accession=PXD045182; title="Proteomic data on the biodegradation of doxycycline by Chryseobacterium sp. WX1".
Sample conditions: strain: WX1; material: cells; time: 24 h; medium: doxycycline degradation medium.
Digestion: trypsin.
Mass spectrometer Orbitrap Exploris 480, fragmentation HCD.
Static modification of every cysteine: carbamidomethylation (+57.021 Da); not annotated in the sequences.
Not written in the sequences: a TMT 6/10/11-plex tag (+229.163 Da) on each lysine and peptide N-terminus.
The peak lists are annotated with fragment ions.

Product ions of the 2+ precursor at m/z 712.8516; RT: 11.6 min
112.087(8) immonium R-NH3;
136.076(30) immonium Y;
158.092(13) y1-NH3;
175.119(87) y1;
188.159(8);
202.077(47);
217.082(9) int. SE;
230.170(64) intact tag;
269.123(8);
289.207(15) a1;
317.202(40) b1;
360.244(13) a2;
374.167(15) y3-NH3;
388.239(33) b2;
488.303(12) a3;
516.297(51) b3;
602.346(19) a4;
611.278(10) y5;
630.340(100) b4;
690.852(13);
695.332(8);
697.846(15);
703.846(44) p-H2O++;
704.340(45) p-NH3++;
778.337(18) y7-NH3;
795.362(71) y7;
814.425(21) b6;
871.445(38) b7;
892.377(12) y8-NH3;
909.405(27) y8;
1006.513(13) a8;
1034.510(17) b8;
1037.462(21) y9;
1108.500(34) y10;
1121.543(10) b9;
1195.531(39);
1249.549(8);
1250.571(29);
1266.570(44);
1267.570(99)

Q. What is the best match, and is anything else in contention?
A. SAQNPSGYSER (99%)

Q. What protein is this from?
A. M23ase beta-sheet core domain-containing protein (EU348_16550, A0A411DQR3, Chryseobacterium indologenes), residues 881 to 891.